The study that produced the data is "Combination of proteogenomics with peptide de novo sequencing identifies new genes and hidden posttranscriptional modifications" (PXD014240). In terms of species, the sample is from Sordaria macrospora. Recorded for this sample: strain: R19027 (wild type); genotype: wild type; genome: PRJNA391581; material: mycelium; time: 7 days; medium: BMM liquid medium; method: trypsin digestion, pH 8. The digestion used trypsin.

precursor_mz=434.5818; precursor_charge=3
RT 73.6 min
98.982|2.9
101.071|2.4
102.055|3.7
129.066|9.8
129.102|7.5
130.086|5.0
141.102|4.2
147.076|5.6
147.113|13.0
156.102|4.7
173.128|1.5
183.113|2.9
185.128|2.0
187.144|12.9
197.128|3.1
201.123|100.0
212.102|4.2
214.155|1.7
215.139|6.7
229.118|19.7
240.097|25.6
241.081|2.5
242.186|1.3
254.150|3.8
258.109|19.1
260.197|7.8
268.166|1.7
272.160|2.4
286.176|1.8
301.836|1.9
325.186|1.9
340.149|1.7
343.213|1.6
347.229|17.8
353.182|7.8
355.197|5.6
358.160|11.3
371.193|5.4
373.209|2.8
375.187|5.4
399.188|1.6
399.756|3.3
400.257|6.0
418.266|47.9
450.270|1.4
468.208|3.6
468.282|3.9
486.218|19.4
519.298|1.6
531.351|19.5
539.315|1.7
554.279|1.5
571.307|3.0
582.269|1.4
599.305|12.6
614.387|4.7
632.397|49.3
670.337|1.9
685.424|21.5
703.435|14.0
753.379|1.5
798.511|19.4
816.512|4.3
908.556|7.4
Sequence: DIEQLATIASLK
Probability correct: 0.99
Lower-ranked matches: none in contention
Modified residues: none | Monoisotopic mass: 1300.7238 Da | Matched intensity: 87% | Bond coverage: 10 of 11 | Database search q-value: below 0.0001 | From protein: Alpha-mannosidase (SMACR_00353, A0A8S8ZHH8) | Protein positions: 580-591 | Protein's organism: Sordaria macrospora | Measured neutral mass: 1300.724 Da | Stretches of unproven order: D1-I2
Interpreted peaks: y1 at 147.11, y2 at 260.20, y3 at 347.23, y4 at 418.27, y5 at 531.35, y6 at 632.40, y7 at 703.44, y8 at 816.51, b2 at 229.12, b3 at 358.16, b4 at 486.22, b5 at 599.31, b6 at 670.34, y1-H2O at 129.10, y1-NH3 at 130.09, y2-H2O at 242.19, y4-H2O at 400.26, y6-H2O at 614.39, y7-H2O at 685.42, y7-H2O 2+ at 343.21, y8-H2O at 798.51, y8-H2O 2+ at 399.76, b3-H2O at 340.15, b4-H2O at 468.21, b7-H2O at 753.38, a2 at 201.12, a5 at 571.31, int(LA) at 185.13, int(TI-CO) at 187.14, int(TI-H2O) at 197.13, int(TI) at 215.14, int(EQ-H2O) at 240.10, int(IAS-H2O) at 254.15, int(EQ) at 258.11, int(LAT-H2O) at 268.17, int(IAS) at 272.16, int(LAT) at 286.18, int(IEQ-H2O) at 353.18, int(IEQ) at 371.19, int(TIAS) at 373.21, immonium Q at 101.07, immonium E at 102.06